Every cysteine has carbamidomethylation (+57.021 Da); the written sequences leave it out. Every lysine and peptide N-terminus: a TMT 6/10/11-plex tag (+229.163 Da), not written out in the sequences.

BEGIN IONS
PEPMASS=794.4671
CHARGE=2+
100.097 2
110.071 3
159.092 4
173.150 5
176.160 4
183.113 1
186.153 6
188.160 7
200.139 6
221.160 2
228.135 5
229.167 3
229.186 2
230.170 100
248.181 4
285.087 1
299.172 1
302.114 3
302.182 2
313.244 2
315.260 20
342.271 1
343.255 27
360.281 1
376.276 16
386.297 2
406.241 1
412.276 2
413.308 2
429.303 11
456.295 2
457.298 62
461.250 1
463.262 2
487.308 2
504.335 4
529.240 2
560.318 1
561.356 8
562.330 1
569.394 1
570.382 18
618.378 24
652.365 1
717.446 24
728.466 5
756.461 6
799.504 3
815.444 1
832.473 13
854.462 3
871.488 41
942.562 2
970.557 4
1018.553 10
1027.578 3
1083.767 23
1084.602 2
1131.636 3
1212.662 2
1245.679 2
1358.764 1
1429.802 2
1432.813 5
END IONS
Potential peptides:
- LNIWDVGGQK: 99%
Calculated mass: 1586.9186 Da | Precursor error: +0.6 ppm | Matched intensity: 82% | Backbone bonds with an ion: 9 of 9 | Protein's organism: Homo sapiens | Neutral mass: 1586.920 Da | Stretches of unproven order: none
What each peak is:
ion	m/z
tag ion	230.17
b2+	457.30
b5+	871.49
b1+	343.26
y4+	618.38
y5+	717.45
a1+	315.26
b3+	570.38
y1+	376.28
y6+	832.47
a2+	429.30
y7+	1018.55
y3+	561.36
internal NI-CO	200.14
b4+	756.46
a4+	728.47
internal NI	228.14
b6+	970.56
y2+	504.34
imm(W)	159.09
b7+	1027.58
internal WD	302.11
b5-NH3+	854.46
y8+	1131.64
y9+	1245.68
b8+	1084.60
y2-NH3+	487.31
a6+	942.56
internal NIWD	529.24
b9+	1212.66
y6-NH3+	815.44

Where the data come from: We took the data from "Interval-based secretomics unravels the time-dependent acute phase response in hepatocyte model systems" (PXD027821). This one is from Homo sapiens. The sample: material: secretome (cell culture supernatant). Proteins were proteolysed with trypsin. Recorded on Q Exactive.